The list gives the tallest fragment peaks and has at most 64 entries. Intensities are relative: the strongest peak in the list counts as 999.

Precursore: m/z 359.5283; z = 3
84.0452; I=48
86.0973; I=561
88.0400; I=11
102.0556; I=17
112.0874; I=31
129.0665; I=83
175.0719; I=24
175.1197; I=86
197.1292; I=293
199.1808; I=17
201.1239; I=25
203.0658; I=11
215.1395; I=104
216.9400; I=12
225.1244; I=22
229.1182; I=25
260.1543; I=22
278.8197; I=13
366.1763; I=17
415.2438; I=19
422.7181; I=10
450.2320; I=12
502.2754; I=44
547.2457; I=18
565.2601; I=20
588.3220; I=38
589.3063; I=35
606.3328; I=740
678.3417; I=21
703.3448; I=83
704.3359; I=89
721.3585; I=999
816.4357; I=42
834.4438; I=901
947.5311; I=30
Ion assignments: y1 +R 175.1197 | y4++ +STR 260.1543 | y5 +S 606.3328 | y6 +D 721.3585 | y7 +I 834.4438 | y7+++ 278.8197 | y8 +I 947.5311 | y3-NH3 415.2438 | y4-NH3 502.2754 | y5-H2O 588.3220 | y5-NH3 589.3063 | y6-H2O 703.3448 | y6-NH3 704.3359 | y7-H2O 816.4357 | b2-H2O 225.1244 | a1 102.0556 | a2 215.1395 | internal SS 175.0719 | internal ID-CO 201.1239 | internal DS 203.0658 | internal ID 229.1182 | immonium E-H2O 84.0452 | immonium L/I 86.0973 | immonium D 88.0400 | immonium R-NH3 112.0874
What it could be:
1) EIIDSSTRR, probability 0.99
Formula: C43H77N15O17; Error: +0.8 ppm; Matched intensity: 89%; Bond coverage: 6 of 8; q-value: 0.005; Organism: Homo sapiens; Observed mass: 1075.563 Da; Residues the ladder does not order: S6-R8

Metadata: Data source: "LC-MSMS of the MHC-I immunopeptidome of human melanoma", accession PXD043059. The analysed material came from Homo sapiens. Recorded for this sample: extract: MHC class I immunoprecipitated peptides. The peptides were not produced by a protease digestion step. The peptides were measured on orbitrap.